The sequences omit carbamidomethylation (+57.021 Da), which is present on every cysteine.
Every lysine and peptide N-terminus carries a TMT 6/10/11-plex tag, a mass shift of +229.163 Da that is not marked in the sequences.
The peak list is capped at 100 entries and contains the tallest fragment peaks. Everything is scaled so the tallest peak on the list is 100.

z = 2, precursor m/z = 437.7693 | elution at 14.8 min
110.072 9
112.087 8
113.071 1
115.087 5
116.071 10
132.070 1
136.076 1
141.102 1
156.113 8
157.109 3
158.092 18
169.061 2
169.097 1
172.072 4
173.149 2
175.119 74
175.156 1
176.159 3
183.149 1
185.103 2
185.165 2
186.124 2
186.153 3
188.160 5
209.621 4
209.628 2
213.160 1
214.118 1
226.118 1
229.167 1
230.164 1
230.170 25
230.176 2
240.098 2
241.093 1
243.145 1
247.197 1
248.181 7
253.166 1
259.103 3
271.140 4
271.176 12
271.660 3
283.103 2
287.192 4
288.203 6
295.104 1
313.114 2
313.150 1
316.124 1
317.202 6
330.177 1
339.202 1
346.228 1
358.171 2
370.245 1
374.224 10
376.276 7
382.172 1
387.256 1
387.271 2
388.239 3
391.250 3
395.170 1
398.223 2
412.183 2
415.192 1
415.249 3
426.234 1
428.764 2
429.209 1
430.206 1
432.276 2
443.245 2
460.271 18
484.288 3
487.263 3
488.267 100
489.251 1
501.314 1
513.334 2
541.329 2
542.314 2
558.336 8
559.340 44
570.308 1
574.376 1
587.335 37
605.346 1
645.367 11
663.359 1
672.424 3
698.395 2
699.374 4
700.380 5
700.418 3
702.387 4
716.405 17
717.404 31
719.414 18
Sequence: SGGGVIR (confidence 0.90)
Modified residues: only the fixed ones; Chemical formula: C34[13C]4H68N11[15N]O11; Matched intensity: 62%; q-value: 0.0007; Stretches of unproven order: none
Fragment matches:
- imm(R-NH3), 112.087
- y(1)-H2O+, 157.109
- y(1)-NH3+, 158.092
- int(GGG), 172.072
- y(1)+, 175.119
- int(VI-CO), 185.165
- int(VI), 213.160
- int(GGV), 214.118
- intact tag, 230.170
- int(GGGV), 271.140
- y(2)-NH3+, 271.176
- y(2)+, 288.203
- b(1)+, 317.202
- a(2)+, 346.228
- y(3)-NH3+, 370.245
- b(2)+, 374.224
- y(3)+, 387.271
- parent-H2O++, 428.764
- a(4)+, 460.271
- y(5)-NH3+, 484.288
- b(4)+, 488.267
- y(5)+, 501.314
- y(6)+, 558.336
- a(5)+, 559.340
- b(5)+, 587.335
- a(6)+, 672.424
- b(6)+, 700.418

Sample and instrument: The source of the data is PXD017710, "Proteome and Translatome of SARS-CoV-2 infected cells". The sample comes from Homo sapiens. Sample conditions: run type: fraction series; material: cells; fraction: 4. The proteins were cleaved with trypsin. Mass spectrometer: Q Exactive HF. Fragmentation method: HCD.